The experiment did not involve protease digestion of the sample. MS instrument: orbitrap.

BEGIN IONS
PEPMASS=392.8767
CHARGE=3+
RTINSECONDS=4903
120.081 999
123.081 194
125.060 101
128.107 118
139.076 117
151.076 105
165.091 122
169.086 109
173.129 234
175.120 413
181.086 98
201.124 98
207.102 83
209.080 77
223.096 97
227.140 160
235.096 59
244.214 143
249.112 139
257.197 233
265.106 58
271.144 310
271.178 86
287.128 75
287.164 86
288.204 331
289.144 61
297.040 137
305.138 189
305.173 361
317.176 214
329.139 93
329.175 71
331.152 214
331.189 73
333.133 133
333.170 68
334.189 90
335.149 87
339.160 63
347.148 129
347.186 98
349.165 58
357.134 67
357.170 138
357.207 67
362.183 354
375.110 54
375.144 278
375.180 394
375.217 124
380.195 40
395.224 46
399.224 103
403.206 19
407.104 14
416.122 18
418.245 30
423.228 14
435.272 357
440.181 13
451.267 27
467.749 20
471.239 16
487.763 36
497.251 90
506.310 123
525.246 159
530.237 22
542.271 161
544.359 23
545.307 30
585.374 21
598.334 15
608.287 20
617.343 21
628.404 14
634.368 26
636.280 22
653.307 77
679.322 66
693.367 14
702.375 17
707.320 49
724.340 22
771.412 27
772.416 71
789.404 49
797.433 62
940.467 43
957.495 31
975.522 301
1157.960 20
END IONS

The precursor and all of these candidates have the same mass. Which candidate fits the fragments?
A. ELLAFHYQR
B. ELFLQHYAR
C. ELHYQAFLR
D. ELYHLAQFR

(C)
Matching the b and y ions to the spectrum gives 2 for A, 2 for B, 9 for C and 4 for D.

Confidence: confident, 99%
Assigned peaks:
120.081 → imm F
175.120 → y1
435.272 → y3
362.183 → b3-H2O
288.204 → y2
542.271 → int(LHYQ)
525.246 → b4-H2O
506.310 → y4
399.224 → y6 2+
271.178 → y2-NH3
653.307 → b5-H2O
797.433 → y6
380.195 → b3
418.245 → y3-NH3
634.368 → y5
724.340 → b6-H2O
617.343 → y5-NH3
467.749 → y7 2+